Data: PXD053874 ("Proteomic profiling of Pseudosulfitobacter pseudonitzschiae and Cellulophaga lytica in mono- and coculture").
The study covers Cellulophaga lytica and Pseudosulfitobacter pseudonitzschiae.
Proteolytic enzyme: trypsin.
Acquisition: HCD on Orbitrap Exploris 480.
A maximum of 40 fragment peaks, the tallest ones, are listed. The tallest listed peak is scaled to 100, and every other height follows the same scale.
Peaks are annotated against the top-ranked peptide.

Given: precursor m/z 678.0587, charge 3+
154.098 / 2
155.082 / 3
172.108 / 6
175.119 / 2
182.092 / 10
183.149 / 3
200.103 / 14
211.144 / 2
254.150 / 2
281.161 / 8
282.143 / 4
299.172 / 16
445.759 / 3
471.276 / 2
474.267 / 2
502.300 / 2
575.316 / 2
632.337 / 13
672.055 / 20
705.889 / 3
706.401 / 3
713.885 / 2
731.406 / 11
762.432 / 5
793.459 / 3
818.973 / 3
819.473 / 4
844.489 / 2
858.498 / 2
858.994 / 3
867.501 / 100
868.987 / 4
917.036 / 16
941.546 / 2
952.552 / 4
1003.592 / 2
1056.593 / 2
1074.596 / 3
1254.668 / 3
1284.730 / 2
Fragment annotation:
a2: 172.108
y1: 175.119
b2-H2O: 182.092
int. PL-CO: 183.149
b2: 200.103
int. PL: 211.144
b3-H2O: 281.161
b3-NH3: 282.143
b3: 299.172
y9++: 471.276
y4: 474.267
y5: 575.316
y6: 632.337
precursor-H2O+++: 672.055
y13++: 705.889
y7: 731.406
y14++: 762.432
y15++: 818.973
y15++ iso1: 819.473
y8: 844.489
y16-H2O++: 858.498
y16-NH3++: 858.994
y16++: 867.501
y17++: 917.036
y9: 941.546
y18++: 952.552
b10-NH3: 1074.596
y12: 1254.668
b12-NH3: 1284.730
Suggested sequence: QAVPLLRPESPIVGTGLER (prob. 99%)
Modified residues: none
Calculated mass: 2031.1477 Da
Error: +3.2 ppm
Cleavages seen: 14 of 18
Protein match: DNA-directed RNA polymerase subunit beta (rpoB, F0RA30)
Location: 649-667
Protein's organism: Cellulophaga lytica
Measured neutral mass: 2031.154 Da